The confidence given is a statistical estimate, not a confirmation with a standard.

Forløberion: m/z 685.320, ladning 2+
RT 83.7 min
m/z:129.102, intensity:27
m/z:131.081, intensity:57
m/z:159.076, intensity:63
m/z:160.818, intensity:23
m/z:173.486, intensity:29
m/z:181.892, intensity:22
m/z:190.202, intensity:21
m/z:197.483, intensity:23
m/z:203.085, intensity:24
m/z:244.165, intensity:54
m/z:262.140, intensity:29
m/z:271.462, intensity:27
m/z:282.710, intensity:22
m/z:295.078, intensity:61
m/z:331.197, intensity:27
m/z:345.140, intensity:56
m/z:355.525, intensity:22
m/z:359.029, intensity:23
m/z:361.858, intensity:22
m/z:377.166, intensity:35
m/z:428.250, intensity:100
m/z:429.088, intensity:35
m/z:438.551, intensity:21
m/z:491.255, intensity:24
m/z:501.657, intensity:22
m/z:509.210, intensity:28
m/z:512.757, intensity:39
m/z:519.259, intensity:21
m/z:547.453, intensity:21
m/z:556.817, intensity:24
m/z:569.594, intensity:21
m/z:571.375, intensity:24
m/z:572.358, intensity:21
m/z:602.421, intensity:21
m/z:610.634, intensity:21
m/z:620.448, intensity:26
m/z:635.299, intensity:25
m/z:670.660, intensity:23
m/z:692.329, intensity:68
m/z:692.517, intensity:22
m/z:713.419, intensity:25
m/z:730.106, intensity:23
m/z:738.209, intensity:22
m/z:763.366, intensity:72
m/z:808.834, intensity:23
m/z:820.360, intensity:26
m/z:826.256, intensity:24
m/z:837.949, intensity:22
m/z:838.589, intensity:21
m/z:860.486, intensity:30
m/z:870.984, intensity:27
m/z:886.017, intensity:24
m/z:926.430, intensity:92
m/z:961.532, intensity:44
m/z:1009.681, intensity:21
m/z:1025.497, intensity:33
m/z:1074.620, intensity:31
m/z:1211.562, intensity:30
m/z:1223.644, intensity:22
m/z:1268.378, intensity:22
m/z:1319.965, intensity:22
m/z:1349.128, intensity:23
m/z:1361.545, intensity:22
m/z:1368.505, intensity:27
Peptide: SAADVYAAMIDDK
Assignment confidence: 99%
Not ruled out: none close
Intensity explained: 28%
Bonds covered: 7 of 12
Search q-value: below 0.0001
From protein: Alpha-amylase (CHLRE_08g362450v5, A0A2K3DGK5)
Protein positions: 654-666
Protein's organism: Chlamydomonas reinhardtii
Stretches of unproven order: S1-A2, A3-D4, A8-I10, D12-K13
Peak identities: 129.102: y1-H2O | 131.081: a2 | 159.076: b2 | 262.140: y2 | 345.140: b4 | 377.166: y3 | 692.329: y6 | 763.366: y7 | 926.430: y8 | 1025.497: y9 | 1211.562: y11

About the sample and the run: Sample source (organism): Chlamydomonas reinhardtii. Recorded for this sample: material: soluble secretome of mating gametes; extract: SDS-PAGE gel slice, tryptic digest. Cleaved with trypsin. Instrument: Orbitrap Fusion.